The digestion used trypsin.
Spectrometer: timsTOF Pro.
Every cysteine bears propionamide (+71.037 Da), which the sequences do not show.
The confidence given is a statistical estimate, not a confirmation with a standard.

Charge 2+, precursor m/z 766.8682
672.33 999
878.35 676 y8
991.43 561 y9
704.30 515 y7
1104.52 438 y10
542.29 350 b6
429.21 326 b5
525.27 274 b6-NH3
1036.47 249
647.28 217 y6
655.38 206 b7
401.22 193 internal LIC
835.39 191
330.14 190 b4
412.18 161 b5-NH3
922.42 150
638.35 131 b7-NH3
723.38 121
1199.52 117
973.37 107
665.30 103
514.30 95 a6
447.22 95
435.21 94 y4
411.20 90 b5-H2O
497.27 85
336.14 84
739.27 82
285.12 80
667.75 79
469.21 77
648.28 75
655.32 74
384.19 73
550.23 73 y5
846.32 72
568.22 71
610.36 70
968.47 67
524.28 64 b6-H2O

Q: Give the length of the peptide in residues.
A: The peptide has 15 residues.

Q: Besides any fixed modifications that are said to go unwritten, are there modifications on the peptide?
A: Yes, the peptide bears deamidation on N11.

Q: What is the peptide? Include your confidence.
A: SGANVLICGPN(+0.98)GCGK [0.98]